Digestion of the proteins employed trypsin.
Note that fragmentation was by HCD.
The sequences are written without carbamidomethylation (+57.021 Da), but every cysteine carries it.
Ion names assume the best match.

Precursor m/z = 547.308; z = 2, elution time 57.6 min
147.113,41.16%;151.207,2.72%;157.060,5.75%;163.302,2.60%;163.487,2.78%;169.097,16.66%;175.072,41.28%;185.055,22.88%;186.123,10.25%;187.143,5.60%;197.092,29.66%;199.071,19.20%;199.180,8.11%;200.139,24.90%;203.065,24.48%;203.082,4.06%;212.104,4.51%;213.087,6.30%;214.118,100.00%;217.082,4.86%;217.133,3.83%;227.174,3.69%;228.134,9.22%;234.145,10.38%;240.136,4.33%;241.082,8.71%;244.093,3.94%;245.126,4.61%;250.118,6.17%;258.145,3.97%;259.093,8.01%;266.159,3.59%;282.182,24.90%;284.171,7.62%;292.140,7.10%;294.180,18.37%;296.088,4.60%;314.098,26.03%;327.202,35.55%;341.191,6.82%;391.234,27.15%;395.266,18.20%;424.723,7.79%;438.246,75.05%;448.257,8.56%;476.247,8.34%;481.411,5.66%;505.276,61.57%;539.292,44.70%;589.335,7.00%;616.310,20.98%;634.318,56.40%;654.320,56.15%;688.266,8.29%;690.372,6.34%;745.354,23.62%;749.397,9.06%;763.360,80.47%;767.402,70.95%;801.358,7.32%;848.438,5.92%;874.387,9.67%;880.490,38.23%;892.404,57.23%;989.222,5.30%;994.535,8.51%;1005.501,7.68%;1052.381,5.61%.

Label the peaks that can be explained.
147.113	y1
284.171	y2
341.191	y3
438.246	y4
539.292	y5
654.320	y6
767.402	y7
880.490	y8
994.535	y9
214.118	b2
327.202	b3
266.159	y2-H2O
749.397	y7-H2O
197.092	b2-NH3
186.123	a2
199.071	int. DT-H2O
199.180	int. LL-CO
200.139	int. NL-CO
217.082	int. DT
227.174	int. LL
228.134	int. NL
292.140	int. PGH

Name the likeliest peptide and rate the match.
VNLLDTPGHK
Certainty: fairly high

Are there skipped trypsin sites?
No, none.

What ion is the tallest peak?
The peak at m/z 214.118 comes from b2, that is, the first 2 residues (VN), charge 1+.

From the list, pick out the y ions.
y1, y2, y3, y4, y5, y6, y7, y8 and y9.